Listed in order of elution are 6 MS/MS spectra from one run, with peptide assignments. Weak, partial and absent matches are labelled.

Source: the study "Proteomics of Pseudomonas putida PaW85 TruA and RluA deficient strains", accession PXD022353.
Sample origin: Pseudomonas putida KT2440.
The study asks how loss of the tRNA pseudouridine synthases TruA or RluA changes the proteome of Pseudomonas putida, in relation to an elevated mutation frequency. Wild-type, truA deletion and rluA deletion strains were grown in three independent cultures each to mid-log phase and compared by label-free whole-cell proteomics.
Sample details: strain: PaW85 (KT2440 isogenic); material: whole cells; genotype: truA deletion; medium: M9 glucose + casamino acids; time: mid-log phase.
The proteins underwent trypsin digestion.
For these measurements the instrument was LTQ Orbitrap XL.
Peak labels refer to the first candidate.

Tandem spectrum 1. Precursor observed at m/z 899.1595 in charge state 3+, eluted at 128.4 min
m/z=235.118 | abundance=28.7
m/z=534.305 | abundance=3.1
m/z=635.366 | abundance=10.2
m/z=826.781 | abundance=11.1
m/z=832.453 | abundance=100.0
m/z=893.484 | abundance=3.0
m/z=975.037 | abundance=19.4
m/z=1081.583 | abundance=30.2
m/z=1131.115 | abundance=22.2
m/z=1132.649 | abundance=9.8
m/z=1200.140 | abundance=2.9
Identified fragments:
- y24^3, 832.453
- y21^2, 1081.583
- internal PH, 235.118
- y22^2, 1131.115
- y19^2, 975.037
- y12^2, 635.366
- y11, 1132.649
- b5, 534.305
- precursor-17^3, 893.484
Candidate sequences:
- SLPHVNVGTIGHVDHGKTTLTAALTR [low]

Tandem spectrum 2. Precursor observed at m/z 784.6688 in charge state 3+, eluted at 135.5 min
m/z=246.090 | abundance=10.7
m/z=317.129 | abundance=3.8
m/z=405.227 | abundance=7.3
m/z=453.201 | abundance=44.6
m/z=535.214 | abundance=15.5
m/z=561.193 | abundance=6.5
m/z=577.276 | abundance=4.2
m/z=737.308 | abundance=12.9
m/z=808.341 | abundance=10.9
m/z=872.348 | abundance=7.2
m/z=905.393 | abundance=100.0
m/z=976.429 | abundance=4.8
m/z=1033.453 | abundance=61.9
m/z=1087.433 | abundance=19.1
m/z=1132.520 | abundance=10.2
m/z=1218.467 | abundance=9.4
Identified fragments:
- y8, 905.393
- y10, 1033.453
- y8^2, 453.201
- y6, 737.308
- y7, 808.341
- b2, 246.090
- y11, 1132.520
- y3, 405.227
- y9, 976.429
- y5, 577.276
- b3, 317.129
Candidate sequences:
- MNADDPDVGTGM[Oxidation]VGAPAC[Carbamidomethyl]GDVMR [high]

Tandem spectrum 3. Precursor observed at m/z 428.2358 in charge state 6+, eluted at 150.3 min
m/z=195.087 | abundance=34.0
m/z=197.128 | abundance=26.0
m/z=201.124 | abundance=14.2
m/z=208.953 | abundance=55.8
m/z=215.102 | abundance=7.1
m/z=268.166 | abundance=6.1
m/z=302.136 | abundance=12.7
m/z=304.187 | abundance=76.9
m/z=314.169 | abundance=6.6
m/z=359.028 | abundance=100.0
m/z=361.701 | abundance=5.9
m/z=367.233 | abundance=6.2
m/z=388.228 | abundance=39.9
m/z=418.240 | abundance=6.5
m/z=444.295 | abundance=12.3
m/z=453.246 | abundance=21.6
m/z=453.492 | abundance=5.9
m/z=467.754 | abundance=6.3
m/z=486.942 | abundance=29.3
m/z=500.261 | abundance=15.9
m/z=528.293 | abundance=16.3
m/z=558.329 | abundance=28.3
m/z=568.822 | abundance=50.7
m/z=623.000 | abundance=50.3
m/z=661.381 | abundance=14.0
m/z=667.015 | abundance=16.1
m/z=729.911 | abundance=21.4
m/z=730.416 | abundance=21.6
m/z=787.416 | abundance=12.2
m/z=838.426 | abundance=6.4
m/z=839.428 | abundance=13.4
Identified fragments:
- y4^2, 304.187
- y9^2, 568.822
- y16^3, 623.000
- y12^3, 486.942
- y12^2+i, 730.416
- y12^2, 729.911
- y11^2, 661.381
- y13^2, 787.416
- y6^2, 418.240
- b4, 367.233
- b3, 268.166
- y5^2, 361.701
Candidate sequences:
- APVVTVMGHVDHGKTSLLDYIRR [high]

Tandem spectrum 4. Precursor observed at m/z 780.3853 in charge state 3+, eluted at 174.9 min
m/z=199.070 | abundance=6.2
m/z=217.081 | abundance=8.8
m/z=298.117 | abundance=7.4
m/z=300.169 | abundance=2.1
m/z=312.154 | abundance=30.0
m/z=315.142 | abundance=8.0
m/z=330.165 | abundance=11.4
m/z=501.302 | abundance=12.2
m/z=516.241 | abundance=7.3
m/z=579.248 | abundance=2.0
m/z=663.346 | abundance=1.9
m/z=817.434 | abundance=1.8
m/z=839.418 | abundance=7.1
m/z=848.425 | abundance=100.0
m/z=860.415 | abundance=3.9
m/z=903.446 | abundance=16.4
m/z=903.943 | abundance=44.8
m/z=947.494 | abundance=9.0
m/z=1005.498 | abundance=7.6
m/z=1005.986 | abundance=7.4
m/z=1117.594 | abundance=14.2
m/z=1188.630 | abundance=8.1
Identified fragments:
- y16^2, 848.425
- y17-17^2, 903.943
- b3-18, 312.154
- y17-18^2, 903.446
- y10, 1117.594
- b3, 330.165
- y8, 947.494
- b2, 217.081
- y11, 1188.630
- internal WQ, 315.142
- y18^2, 1005.498
- b4, 516.241
- y16-18^2, 839.418
- b2-18, 199.070
- internal LW, 300.169
- internal PGTDHA, 579.248
- y12^2, 663.346
Candidate sequences:
- DTLWQPGTDHAGIATQMLVER [high]

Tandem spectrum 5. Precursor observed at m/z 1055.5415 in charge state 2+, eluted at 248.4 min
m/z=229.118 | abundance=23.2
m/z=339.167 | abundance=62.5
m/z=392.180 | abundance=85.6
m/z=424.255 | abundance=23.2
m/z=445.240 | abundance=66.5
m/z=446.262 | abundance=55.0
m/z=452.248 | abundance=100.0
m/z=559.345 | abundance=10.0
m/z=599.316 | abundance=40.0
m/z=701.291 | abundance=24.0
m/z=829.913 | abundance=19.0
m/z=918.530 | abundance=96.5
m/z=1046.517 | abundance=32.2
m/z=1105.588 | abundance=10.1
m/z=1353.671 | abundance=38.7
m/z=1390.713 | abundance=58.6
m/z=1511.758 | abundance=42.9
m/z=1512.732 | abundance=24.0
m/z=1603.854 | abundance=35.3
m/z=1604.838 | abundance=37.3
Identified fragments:
- b4, 452.248
- b3, 339.167
- y4, 446.262
- y14, 1511.758
- b5, 599.316
- y12, 1353.671
- precursor-18^2, 1046.517
- internal DI, 229.118
- a4, 424.255
- y15^2, 829.913
- y10, 1105.588
Candidate sequences:
- [Gln->pyro-Glu]-QNLLFSATFSKDITDLADK [high]

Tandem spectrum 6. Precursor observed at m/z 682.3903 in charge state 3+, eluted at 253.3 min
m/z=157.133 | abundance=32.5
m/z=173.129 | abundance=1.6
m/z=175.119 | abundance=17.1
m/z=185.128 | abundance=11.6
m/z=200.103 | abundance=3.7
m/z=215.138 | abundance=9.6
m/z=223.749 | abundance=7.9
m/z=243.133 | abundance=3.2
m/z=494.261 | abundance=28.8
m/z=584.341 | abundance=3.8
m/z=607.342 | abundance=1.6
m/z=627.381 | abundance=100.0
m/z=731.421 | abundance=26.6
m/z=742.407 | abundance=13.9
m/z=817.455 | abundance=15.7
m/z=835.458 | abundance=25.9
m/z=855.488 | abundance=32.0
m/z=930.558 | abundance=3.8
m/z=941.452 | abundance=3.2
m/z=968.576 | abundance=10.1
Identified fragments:
- y5, 627.381
- y7, 855.488
- internal PPGLE, 494.261
- y13^2, 731.421
- b9, 835.458
- y1, 175.119
- b9-18, 817.455
- y6, 742.407
- y8, 968.576
- internal IT, 215.138
- b6, 584.341
- b2, 200.103
- internal LE, 243.133
- internal PPGLEI, 607.342
Candidate sequences:
- AQGITLPPGLEILDPELIR [high]